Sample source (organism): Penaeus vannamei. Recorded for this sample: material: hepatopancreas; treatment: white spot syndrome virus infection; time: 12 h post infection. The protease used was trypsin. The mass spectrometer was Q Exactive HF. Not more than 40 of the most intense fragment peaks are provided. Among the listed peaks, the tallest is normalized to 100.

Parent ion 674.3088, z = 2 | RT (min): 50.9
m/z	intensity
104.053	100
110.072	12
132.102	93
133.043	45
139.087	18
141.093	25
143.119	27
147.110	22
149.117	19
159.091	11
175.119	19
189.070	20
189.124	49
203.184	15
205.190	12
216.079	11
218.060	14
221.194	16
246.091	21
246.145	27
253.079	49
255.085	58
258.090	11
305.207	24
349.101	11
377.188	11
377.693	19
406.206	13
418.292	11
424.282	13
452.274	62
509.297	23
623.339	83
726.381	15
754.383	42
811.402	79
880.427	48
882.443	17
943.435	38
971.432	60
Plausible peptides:
  [iTRAQ8plex]-FGNMGC[Carbamidomethyl]MGGL (0.99)
Modified residues: an iTRAQ 8-plex tag on the N-terminus and carbamidomethylation on C6; Explained intensity: 62%; Cleavages seen: 9 of 9; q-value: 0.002; Precursor neutral mass: 1346.603 Da
Marked peaks: 104.053: M immonium, 132.102: y(1), 623.339: b(3), 811.402: b(5), 452.274: b(1), 971.432: b(6), 189.124: y(2), 133.043: C(cam) immonium, 754.383: b(4), 943.435: a(6), 246.145: y(3), 509.297: b(2), 246.091: NM internal, 189.070: MG internal, 218.060: GC[Carbamidomethyl] internal, 424.282: a(1), 377.188: y(4)